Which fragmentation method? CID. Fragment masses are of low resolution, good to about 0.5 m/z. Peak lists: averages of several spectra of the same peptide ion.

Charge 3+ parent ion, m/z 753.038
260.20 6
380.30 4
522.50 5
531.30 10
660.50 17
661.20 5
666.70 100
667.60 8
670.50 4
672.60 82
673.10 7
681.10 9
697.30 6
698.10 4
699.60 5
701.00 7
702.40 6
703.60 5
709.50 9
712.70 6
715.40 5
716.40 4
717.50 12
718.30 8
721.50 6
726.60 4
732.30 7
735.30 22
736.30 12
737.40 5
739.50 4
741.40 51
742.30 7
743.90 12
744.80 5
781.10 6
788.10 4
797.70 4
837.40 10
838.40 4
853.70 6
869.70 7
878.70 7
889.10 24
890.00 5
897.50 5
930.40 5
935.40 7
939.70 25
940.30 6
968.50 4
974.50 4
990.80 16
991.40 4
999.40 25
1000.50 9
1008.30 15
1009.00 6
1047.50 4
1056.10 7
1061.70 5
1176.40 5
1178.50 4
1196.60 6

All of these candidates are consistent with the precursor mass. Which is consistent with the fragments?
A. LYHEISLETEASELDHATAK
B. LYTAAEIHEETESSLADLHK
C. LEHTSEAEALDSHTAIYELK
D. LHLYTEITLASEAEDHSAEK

It is C, LEHTSEAEALDSHTAIYELK. The matched b and y ions number 3 for A, 8 for B, 21 for C and 3 for D.

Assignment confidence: 0.99
Identified fragments:
m/z 666.70: b18+++
m/z 672.60: y18+++
m/z 939.70: y17++
m/z 889.10: y16++
m/z 990.80: b18-H2O++
m/z 1008.30: y18++
m/z 531.30: y9++
m/z 837.40: y7
m/z 709.50: y19-H2O+++
m/z 681.10: y12++
m/z 1056.10: b19++
m/z 781.10: y14++
m/z 260.20: y2
m/z 1196.60: b11
m/z 697.30: b6
m/z 897.50: b8
m/z 1061.70: y9
m/z 380.30: b3
m/z 968.50: b9
m/z 974.50: y8
m/z 838.40: y7 isotope